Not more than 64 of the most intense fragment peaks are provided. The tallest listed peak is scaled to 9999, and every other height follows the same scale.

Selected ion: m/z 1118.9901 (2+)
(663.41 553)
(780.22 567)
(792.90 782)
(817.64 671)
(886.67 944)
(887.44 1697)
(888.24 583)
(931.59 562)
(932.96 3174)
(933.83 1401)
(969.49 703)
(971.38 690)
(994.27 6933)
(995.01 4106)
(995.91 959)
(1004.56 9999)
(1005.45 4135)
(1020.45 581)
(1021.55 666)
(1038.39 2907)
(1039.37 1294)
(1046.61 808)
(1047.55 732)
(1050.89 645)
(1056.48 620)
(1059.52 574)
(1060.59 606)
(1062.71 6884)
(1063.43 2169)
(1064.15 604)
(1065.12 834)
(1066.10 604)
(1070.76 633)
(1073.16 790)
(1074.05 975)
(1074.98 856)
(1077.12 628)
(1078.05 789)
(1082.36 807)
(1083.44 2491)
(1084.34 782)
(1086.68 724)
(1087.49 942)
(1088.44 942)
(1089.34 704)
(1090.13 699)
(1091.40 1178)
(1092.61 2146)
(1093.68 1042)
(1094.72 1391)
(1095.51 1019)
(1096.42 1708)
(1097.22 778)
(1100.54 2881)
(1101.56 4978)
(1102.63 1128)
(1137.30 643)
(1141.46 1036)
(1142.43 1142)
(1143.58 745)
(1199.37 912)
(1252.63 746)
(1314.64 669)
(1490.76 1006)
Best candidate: DNPGLDDEEDVSEQELGTFK (60%)
Precursor neutral mass: 2235.966 Da
Peaks accounted for: 1004.56 y18²⁺, 1020.45 y9-H2O, 1021.55 y9-NH3, 1038.39 y9, 1039.37 y9 13C, 1082.36 b10-H2O, 1083.44 b10-NH3, 1084.34 b10-NH3 13C, 1100.54 b10, 1199.37 b11, 1252.63 y11

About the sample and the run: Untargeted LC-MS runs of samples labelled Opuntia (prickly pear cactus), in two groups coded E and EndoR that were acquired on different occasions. The digest was prepared with trypsin. Fragment ions were generated by CID. Fragment m/z values are accurate only to about 0.5.